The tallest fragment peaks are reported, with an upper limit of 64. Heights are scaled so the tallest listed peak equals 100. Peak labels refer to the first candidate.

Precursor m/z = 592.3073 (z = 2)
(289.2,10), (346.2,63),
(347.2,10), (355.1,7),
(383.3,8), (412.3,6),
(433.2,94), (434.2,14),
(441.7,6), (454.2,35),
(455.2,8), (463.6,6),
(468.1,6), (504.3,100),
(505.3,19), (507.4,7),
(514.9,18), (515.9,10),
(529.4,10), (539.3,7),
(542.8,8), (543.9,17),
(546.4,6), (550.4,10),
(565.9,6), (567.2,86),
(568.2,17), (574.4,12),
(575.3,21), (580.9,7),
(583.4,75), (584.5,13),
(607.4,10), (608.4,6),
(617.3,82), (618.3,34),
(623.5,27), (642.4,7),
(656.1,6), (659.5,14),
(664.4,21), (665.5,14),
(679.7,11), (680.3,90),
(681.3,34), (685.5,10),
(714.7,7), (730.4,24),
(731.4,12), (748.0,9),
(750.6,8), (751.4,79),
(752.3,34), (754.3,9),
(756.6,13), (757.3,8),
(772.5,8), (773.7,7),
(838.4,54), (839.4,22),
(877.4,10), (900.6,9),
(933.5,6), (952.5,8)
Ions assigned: 289.2 (y3 +GGR), 346.2 (y4 +G), 433.2 (y5 +S), 504.3 (y6 +A), 617.3 (y7 +L), 730.4 (y8 +L), 383.3 (b4), 454.2 (b5 +A), 567.2 (b6 +L), 680.3 (b7 +L), 751.4 (b8 +A), 838.4 (b9 +S), 952.5 (b11 +GG), 877.4 (b10-H2O), 355.1 (a4), 539.3 (a6), 583.4 (prec-H2O 2+), 434.2 (y5 isotope), 455.2 (b5 isotope), 505.3 (y6 isotope), 568.2 (b6 isotope), 618.3 (y7 isotope), 681.3 (b7 isotope), 731.4 (y8 isotope), 752.3 (b8 isotope), 839.4 (b9 isotope)
Candidate: [-17.0265]-QGVDALLASGGGR
Reliability: almost certain
Alternative assignments: n/a
Mods: cyclisation to pyroglutamate on the N-terminus
Precursor mass error: +0.6 ppm
Explained intensity: 72%
Backbone bonds with an ion: 8 of 12
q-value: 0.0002
Protein: phosphoglycerate mutase (2,3-diphosphoglycerate-independent) (KP509_03G047400, A0A8T2V3S1)
Position in protein: 195-207
Order not shown by the fragments: Q1-D4, G12-R13

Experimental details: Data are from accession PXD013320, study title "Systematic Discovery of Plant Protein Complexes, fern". Derived from Ceratopteris richardii. Recorded for this sample: run type: fraction series; material: frond extract; extract: native extract, size exclusion chromatography. The protease here was trypsin. Source instrument: Orbitrap Fusion. Fragment masses are of low resolution, good to about 0.5 m/z.